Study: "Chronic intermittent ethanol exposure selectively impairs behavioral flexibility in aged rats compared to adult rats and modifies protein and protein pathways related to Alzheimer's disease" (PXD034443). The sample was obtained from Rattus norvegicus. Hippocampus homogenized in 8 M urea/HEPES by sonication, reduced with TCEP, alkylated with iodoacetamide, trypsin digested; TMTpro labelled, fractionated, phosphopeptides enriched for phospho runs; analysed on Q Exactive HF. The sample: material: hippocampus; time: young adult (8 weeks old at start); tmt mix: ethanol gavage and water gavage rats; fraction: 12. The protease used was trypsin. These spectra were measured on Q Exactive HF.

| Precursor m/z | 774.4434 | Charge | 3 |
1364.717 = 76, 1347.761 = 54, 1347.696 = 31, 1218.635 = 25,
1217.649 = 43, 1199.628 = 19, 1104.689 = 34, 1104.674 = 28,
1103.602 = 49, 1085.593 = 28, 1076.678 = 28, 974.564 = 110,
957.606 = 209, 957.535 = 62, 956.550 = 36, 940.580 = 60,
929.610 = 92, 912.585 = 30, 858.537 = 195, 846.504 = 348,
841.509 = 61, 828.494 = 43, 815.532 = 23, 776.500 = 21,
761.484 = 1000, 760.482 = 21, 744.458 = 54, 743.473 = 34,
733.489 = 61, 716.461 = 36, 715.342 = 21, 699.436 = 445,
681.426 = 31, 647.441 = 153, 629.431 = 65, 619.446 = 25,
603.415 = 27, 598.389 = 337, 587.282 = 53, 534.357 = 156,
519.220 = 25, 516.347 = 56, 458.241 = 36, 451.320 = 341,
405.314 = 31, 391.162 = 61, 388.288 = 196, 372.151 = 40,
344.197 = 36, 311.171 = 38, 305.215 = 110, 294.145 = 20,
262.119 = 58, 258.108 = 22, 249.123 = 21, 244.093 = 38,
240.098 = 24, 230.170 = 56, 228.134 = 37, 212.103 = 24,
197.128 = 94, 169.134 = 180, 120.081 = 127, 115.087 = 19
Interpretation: K[TMTpro]TLNPVFNEQFTFK[TMTpro]
Estimated confidence: likely
Other candidates: [TMTpro]-KTLNPVFNEQFTFK[TMTpro] (unlikely)
Too few site-determining ions to place the modification firmly.
Precursor neutral mass: 2320.308 Da
Peaks accounted for for the leading candidate:
451.320  y1+
598.389  y2+
699.436  y3+
846.504  y4+
974.564  y5+
1103.602  y6+
1217.649  y7+
1364.717  y8+
534.357  b2+
647.441  b3+
761.484  b4+
858.537  b5+
957.606  b6+
1104.674  b7+
1347.761  b9+
681.426  y3-H2O+
828.494  y4-H2O+
956.550  y5-H2O+
957.535  y5-NH3+
1085.593  y6-H2O+
1199.628  y7-H2O+
1347.696  y8-NH3+
516.347  b2-H2O+
629.431  b3-H2O+
743.473  b4-H2O+
744.458  b4-NH3+
841.509  b5-NH3+
940.580  b6-NH3+
405.314  a1+
619.446  a3+
733.489  a4+
929.610  a6+
1076.678  a7+
169.134  int(PV-CO)
197.128  int(PV)
212.103  int(NP)
228.134  int(LN)
240.098  int(EQ-H2O)
244.093  int(NE)
249.123  int(FT)
258.108  int(EQ)
262.119  int(FN)
311.171  int(NPV)
344.197  int(PVF)
372.151  int(NEQ)
391.162  int(FNE)
458.241  int(NPVF)
519.220  int(FNEQ)
587.282  int(PVFNE)
715.342  int(PVFNEQ)
120.081  immonium F
305.215  whole tag